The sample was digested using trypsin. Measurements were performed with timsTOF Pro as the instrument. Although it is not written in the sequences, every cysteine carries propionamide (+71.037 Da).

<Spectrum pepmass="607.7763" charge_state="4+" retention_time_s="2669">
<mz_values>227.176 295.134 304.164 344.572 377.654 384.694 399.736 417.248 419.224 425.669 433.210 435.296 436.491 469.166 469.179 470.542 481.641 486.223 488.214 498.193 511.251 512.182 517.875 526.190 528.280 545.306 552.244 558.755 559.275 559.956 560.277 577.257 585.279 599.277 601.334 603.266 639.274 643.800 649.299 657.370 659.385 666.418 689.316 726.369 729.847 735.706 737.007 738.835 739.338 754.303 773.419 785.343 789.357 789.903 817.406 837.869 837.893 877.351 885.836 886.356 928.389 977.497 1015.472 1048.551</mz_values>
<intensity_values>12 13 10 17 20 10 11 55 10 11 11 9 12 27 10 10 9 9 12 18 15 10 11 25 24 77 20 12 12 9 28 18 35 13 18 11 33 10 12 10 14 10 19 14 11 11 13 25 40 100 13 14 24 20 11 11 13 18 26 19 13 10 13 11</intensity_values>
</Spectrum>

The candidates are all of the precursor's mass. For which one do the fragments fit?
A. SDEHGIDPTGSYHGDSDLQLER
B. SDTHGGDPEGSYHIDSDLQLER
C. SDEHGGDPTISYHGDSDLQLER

A
Count of matched b and y ions: 14 for A, 6 for B and 9 for C.

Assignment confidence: 99%
Fragment annotation:
| m/z | ion |
|---|---|
| 304.164 | y2+ |
| 377.654 | b7++ |
| 417.248 | y3+ |
| 469.166 | b4+ |
| 498.193 | a5+ |
| 526.190 | b5+ |
| 528.280 | y4-NH3+ |
| 545.306 | y4+ |
| 585.279 | y10++ |
| 603.266 | precursor-H2O++++ |
| 639.274 | b6+ |
| 729.847 | y13-H2O++ |
| 738.835 | y13++ |
| 739.338 | y13++ isotope |
| 754.303 | b7+ |
| 773.419 | y6+ |
| 789.357 | y14++ |
| 837.893 | y15++ |
| 885.836 | b17++ |
| 1015.472 | y9-NH3+ |